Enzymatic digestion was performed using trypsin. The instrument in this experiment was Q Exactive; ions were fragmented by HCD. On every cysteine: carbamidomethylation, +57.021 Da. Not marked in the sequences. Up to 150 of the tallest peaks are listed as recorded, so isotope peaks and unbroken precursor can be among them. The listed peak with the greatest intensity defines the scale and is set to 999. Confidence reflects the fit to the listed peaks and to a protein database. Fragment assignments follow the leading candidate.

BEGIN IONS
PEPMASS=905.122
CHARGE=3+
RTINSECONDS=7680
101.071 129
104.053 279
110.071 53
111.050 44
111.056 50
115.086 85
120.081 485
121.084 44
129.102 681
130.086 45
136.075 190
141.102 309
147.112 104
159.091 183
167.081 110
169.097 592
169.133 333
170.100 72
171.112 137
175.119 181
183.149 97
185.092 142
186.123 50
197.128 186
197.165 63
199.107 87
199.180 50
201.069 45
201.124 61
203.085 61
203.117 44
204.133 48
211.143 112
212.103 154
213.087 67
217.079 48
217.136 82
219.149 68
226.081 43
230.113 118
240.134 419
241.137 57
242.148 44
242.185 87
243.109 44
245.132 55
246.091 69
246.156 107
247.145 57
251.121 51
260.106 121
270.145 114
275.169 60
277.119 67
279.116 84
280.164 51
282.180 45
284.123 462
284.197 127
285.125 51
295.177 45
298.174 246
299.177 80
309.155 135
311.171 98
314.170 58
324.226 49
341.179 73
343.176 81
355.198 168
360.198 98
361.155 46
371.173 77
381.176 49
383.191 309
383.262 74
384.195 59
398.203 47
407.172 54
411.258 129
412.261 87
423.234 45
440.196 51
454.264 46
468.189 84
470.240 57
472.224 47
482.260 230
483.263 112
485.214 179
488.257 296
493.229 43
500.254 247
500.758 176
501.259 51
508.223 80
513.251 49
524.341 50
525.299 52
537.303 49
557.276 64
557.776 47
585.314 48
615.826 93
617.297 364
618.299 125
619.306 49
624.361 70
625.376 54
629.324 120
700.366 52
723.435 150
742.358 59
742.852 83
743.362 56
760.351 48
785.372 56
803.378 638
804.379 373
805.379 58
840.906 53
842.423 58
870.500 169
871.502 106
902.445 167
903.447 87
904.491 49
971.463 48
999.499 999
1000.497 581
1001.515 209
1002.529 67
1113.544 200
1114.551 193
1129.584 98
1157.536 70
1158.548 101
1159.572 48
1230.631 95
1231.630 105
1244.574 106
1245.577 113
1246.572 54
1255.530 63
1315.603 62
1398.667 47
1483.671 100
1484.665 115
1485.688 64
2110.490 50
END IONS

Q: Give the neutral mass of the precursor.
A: Computed: 2712.344 Da. Method: (m/z − 1.00728) × 3.

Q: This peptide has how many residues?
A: The peptide has 24 residues.

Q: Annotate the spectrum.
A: y1 +R 175.119; y2 +A 246.156; y3 +N 360.198; y4 +Q 488.257; y5 +E 617.297; y5++ 309.155; y6 +W 803.378; y7 +V 902.445; y8 +P 999.499; y8++ 500.254; y9 +N 1113.544; y9++ 557.276; y10 +M 1244.574; y11 +A 1315.603; y13++ +PA 742.358; b2 +KL 242.185; b5 +PAD 525.299; b6 +V 624.361; b7 +V 723.435; b8 +F 870.500; b10 +MQ 1129.584; b11 +T 1230.631; b11++ 615.826; y3-NH3 343.176; y6-H2O 785.372; b4-NH3++ 197.128; int. PAA 240.134; int. TPA 270.145; int. LPA 282.180; int. PAD 284.123; int. NPV 311.171; int. DVV 314.170; int. TPAA 341.179; int. MQT 361.155; int. PAAM 371.173; int. PADV 383.191; int. QTPA 398.203; int. FMQ 407.172; int. PADVV 482.260; int. PAAMN 485.214; int. FMQT 508.223; int. PADVVF 629.324; imm Q 101.071; imm M 104.053; imm F 120.081; imm W 159.091; imm F isotope 121.084; int. PAA isotope 241.137; int. PAD isotope 285.125; int. PADV isotope 384.195; int. PADVV isotope 483.263; y8++ isotope 500.758; y8++ 2nd isotope 501.259; y9++ isotope 557.776; y5 isotope 618.299; y5 2nd isotope 619.306; y6 isotope 804.379; y6 2nd isotope 805.379; b8 isotope 871.502; y7 isotope 903.447; y8 isotope 1000.497; y9 isotope 1114.551; b11 isotope 1231.630; y10 isotope 1245.577; y10 2nd isotope 1246.572

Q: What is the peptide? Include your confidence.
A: KLPADVVFMQTPAAMNPVWEQNAR
Conf.: almost certain, 99%
Alternative assignments: none

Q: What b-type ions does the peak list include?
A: b2, b5, b6, b7, b8, b10 and b11.

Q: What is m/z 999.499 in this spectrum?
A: The identity of the m/z 999.499 peak is y8: the last 8 residues (PVWEQNAR), charge 1+.

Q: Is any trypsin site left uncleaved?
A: 1 missed: after K1.